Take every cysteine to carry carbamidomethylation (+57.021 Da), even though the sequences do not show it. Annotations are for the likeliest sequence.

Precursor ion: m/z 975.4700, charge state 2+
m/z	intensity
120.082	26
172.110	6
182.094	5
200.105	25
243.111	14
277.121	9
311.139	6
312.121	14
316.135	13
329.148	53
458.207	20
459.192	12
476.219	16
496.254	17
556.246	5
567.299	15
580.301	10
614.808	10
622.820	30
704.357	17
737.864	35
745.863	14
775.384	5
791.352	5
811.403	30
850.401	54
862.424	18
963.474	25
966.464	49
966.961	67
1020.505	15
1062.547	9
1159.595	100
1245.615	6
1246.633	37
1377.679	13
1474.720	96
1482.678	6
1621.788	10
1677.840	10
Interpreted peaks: 1159.595 [y11], 1474.720 [y14], 966.961 [p-NH3 2+], 329.148 [b3], 966.464 [p-H2O 2+], 1246.633 [y12], 737.864 [y14 2+], 811.403 [y15 2+], 120.082 [imm F], 963.474 [y9], 200.105 [b2], 458.207 [b4-H2O], 862.424 [y8], 704.357 [y6], 496.254 [y4], 476.219 [b4], 567.299 [y5], 312.121 [b3-NH3], 316.135 [int(PMS)], 1377.679 [y13], 459.192 [b4-NH3], 580.301 [y11 2+], 1621.788 [y15], 614.808 [y12-H2O 2+], 277.121 [int(EF)], 1062.547 [y10], 311.139 [b3-H2O], 172.110 [a2], 182.094 [b2-H2O], 791.352 [b7], 775.384 [y7], 556.246 [b5-NH3]
Possible sequences:
  QAEFPMSPVTSAHAGTYR (high)
Mods: none
Chemical formula: C85H128N24O27S
Calculated monoisotopic mass: 1948.9101 Da
Explained intensity: 84%
Backbone bonds with an ion: 13 of 17
Residues whose order the peaks leave open: Q1-A2, G15-R18

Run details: The sample analysed here came from Homo sapiens. MS/MS fragmentation: HCD.